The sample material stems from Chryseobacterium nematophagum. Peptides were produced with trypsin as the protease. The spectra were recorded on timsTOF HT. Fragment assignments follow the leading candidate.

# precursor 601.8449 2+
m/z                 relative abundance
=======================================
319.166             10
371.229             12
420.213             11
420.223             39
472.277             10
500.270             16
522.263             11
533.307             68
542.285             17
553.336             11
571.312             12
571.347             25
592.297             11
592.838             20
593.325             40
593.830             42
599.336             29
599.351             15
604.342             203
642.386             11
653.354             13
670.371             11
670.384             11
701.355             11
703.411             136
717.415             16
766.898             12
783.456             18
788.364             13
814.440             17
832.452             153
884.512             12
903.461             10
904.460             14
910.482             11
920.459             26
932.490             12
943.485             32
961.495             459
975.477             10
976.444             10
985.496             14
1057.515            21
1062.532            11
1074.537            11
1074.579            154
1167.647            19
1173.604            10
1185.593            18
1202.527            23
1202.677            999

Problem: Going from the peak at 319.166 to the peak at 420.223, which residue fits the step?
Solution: Peak-to-peak difference 101.057; matches threonine (T), residue mass 101.048.

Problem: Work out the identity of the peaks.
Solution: 319.166: y3 +GSR, 420.223: y4 +T, 533.307: y5 +I, 604.342: y6 +A, 703.411: y7 +V, 832.452: y8 +E, 961.495: y9 +E, 1074.579: y10 +I, 371.229: b3 +KIE, 500.270: b4 +E, 599.336: b5 +V, 670.371: b6 +A, 783.456: b7 +I, 884.512: b8 +T, 814.440: y8-H2O, 943.485: y9-H2O, 653.354: b6-NH3, 472.277: a4, 571.347: a5, 642.386: a6, 592.838: parent-H2O++, 593.325: parent-NH3++, 1202.677: parent, 593.830: parent-NH3++ M+1

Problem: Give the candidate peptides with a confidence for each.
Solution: KIEEVAITGSR
Confidence in the match: 0.99

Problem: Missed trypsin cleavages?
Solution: The count is 1, after K1.

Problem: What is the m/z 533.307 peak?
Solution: m/z 533.307 corresponds to y5, i.e. the last 5 residues (ITGSR), charge 1+.

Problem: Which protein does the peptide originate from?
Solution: TonB-dependent receptor (D1631_03915, A0A3M7TG01), residues 31 to 41 (shared; other genes: 1).